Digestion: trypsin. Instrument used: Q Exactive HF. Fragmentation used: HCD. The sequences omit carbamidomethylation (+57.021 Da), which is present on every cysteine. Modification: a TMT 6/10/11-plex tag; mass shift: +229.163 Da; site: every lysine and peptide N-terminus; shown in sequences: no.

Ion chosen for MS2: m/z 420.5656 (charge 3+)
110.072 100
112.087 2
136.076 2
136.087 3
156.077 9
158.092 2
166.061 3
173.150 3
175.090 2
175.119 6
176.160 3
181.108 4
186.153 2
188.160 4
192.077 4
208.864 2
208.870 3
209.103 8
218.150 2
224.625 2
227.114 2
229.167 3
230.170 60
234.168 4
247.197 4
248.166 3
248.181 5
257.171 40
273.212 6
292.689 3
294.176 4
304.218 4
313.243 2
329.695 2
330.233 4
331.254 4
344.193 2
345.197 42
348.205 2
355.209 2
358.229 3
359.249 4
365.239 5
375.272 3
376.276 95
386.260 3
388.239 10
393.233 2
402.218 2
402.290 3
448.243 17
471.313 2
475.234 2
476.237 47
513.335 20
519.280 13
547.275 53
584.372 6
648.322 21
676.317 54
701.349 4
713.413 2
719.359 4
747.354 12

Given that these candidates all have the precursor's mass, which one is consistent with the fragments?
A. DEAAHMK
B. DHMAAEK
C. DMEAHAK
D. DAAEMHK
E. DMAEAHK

It is E, DMAEAHK.

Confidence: near certain
Fragment annotation: imm H at 110.072; int AH-28 at 181.108; int AH at 209.103; cleaved tag at 230.170; y2^2 at 257.171; y3^2 at 292.689; b1 at 345.197; y4-18^2 at 348.205; y1-17 at 359.249; y1 at 376.276; a2 at 448.243; b2 at 476.237; y2 at 513.335; a3 at 519.280; b3 at 547.275; y3 at 584.372; a4 at 648.322; b4 at 676.317; y4 at 713.413; a5 at 719.359; b5 at 747.354